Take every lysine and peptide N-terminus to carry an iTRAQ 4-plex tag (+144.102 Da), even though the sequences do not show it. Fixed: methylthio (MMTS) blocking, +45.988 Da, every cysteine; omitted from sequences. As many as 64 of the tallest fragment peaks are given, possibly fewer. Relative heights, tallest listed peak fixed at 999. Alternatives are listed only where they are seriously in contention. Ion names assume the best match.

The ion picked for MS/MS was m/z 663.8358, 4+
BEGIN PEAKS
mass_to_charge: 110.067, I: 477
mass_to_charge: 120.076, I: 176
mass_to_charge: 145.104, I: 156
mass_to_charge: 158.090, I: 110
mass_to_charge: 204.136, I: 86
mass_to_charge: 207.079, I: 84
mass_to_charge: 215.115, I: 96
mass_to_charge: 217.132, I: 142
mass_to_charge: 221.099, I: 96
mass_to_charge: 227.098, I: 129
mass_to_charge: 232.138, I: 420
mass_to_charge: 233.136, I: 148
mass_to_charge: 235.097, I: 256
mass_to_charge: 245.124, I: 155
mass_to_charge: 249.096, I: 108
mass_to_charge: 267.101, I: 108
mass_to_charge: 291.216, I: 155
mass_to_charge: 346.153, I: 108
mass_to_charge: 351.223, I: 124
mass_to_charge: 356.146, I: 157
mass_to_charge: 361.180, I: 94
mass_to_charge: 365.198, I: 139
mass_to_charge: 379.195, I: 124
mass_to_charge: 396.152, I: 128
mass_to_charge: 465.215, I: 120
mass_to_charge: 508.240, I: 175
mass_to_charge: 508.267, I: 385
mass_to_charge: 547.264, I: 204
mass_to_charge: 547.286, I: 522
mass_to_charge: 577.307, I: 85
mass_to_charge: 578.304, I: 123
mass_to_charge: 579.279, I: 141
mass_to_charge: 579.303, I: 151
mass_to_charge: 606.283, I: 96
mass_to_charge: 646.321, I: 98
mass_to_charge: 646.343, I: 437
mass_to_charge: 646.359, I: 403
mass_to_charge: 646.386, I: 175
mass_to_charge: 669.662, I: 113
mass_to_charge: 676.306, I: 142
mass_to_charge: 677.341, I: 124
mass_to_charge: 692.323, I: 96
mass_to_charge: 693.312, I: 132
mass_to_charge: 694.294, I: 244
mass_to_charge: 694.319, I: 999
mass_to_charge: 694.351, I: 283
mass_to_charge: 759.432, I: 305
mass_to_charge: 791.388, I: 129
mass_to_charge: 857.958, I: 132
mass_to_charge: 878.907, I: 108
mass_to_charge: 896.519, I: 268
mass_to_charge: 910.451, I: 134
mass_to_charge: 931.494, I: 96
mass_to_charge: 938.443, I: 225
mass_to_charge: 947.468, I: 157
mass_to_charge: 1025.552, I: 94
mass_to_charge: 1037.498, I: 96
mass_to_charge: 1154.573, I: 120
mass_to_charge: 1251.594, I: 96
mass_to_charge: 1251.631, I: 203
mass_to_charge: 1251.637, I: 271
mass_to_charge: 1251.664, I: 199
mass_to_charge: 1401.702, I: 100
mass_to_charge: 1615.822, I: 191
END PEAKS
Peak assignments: 158.090 is y1-17, 215.115 is y2-17, 232.138 is b1, 356.146 is PEE internal, 361.180 is y3, 396.152 is EEH internal, 547.286 is y5, 579.279 is b4, 646.359 is y6, 669.662 is b16^3+, 676.306 is b5-18, 694.319 is b5, 759.432 is y7, 857.958 is y15^2+, 878.907 is b14^2+, 931.494 is y16^2+, 938.443 is b7, 1025.552 is y9, 1037.498 is b8, 1154.573 is y10, 1251.631 is y11, 1401.702 is b11, 1615.822 is y14
Peptide call: SFEADPFVINHPEEHLVSVEGR [0.99]
Formula: C116[13C]3H178N31[15N]O37
Theoretical neutral mass: 2651.3102 Da
Error: +1.5 ppm
Intensity explained: 42%
Bond coverage: 14 of 21
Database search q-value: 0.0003
Residues whose order the peaks leave open: F2-A4, I9-H11, S18-V19, E20-R22

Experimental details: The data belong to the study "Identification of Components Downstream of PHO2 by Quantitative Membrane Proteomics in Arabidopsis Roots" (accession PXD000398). Species sampled: Arabidopsis thaliana. Recorded for this sample: material: root; fraction: SCX fraction 48. Proteins were digested with trypsin. Data acquired on TripleTOF 5600.